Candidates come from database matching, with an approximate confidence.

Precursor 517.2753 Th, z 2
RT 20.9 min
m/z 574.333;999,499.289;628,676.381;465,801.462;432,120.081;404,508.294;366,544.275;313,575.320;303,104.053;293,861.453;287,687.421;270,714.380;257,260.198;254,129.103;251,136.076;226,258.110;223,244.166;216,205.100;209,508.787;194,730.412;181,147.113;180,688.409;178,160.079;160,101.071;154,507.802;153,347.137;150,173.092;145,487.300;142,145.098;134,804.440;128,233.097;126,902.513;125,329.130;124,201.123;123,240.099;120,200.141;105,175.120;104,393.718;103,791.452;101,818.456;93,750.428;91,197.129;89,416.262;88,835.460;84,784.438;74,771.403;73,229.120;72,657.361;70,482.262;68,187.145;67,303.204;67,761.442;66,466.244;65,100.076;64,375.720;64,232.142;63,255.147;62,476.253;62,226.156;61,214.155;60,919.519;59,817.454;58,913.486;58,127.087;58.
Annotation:
175.120,y1 +R
232.142,y2 +G
416.262,y4 +AI
487.300,y5 +A
574.333,y6 +S
687.421,y7 +I
801.462,y8 +N
902.513,y9 +T
233.097,b2 +MT
347.137,b3 +N
784.438,y8-NH3
329.130,b3-H2O
205.100,a2
104.053,immonium M
Proposed peptide: MTNISAAIGR
Probability correct: 0.90
Next best: none
Modified residues: none
Formula: C42H76N14O14S
Calculated mass: 1032.5386 Da
Precursor error: -2.5 ppm
Share of listed intensity explained: 29%
Bond coverage: 8 of 9
Protein: DegT/DnrJ/EryC1/StrS aminotransferase (aspB-like1, Q6M0C0)
Location: 224-233
Taxon: Methanococcus maripaludis
Observed mass: 1032.536 Da
Stretches of unproven order: A7-I8
Probable co-eluting peptide: VEQPLGFSR/2 at m/z 516.78, with b2 229.120, y4 466.244, y6 676.381, b7 771.403, y7 804.440

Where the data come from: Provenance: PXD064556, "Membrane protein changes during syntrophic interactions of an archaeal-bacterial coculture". The study's record names Nitratidesulfovibrio vulgaris str. Hildenborough and Methanococcus maripaludis S2. Experimental condition: material: whole cells; medium: CCMA medium, anaerobic, 37 °C; time: stationary phase. Protein cleavage by trypsin. Data were collected with HCD fragmentation on Orbitrap Exploris 480.